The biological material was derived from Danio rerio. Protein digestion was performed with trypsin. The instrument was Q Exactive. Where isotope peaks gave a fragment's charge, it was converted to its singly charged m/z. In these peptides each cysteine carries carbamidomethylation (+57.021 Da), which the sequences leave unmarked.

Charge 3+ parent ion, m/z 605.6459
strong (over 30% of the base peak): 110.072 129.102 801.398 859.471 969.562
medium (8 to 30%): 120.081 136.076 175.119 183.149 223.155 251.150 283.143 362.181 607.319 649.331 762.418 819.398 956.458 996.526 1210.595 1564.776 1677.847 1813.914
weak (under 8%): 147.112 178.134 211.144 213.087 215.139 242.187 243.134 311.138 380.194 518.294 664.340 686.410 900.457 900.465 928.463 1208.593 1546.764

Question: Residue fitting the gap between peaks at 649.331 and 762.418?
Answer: Observed difference: 113.087. Matching residue: leucine or isoleucine (L/I). Residue mass: 113.084.

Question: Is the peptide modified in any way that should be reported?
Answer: Nope.

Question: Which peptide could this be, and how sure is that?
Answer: HLEINPDHPIMETLR
Certainty: almost certain
Could also be: nothing close

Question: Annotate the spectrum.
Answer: 110.072 imm H; 175.119 y1; 183.149 int. PI-28; 211.144 int. PI; 213.087 int. PD; 215.139 int. TL; 223.155 a2; 243.134 int. LE; 251.150 b2; 362.181 b3-18; 380.194 b3; 518.294 y4; 607.319 b5; 649.331 y5; 762.418 y6; 819.398 b7; 859.471 y7; 928.463 a8; 956.458 b8; 996.526 y8; 1546.764 y13-18; 1564.776 y13; 1677.847 y14

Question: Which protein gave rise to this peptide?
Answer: Heat shock protein HSP 90-beta (hsp90ab1, O57521), residues 624 to 638.

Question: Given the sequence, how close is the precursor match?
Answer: Taking 605.6454 as the calculated m/z, the error equals +0.8 ppm.